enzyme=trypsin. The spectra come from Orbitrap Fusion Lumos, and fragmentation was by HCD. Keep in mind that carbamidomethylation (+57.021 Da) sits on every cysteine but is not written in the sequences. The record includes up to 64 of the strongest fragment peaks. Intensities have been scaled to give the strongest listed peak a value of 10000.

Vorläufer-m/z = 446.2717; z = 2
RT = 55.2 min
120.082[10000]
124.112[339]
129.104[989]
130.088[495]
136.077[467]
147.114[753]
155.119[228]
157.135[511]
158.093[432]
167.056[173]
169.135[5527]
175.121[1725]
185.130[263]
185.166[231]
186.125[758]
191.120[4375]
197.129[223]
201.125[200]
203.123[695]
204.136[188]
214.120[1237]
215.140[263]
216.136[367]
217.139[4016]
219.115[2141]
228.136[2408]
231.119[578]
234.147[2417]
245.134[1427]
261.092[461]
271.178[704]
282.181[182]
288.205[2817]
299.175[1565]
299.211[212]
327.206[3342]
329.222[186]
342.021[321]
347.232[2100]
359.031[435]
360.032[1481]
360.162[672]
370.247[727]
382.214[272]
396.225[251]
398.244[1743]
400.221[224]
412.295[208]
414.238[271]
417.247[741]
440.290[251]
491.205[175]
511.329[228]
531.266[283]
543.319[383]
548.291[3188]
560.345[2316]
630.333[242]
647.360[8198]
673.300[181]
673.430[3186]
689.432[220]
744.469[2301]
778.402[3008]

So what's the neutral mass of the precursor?
The neutral mass is 890.529 Da, from (m/z − 1.00728) × 2.

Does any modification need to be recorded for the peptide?
No, none to report.

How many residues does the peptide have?
8 residues long.

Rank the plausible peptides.
FAINVISK (near certain, 99%)

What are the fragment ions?
imm(F) (120.082) | y1-H2O (129.104) | y1-NH3 (130.088) | y1 (147.114) | a2 (191.120) | y4-NH3^2 (215.140) | y2-H2O (216.136) | b2 (219.115) | y2 (234.147) | AIN internal (299.175) | INV internal (327.206) | y3-H2O (329.222) | y3 (347.232) | AINV internal (398.244) | NVIS internal (414.238) | INVI internal (440.290) | y5-NH3 (543.319) | y5 (560.345) | y6 (673.430) | y7 (744.469)

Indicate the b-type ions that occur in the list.
b2.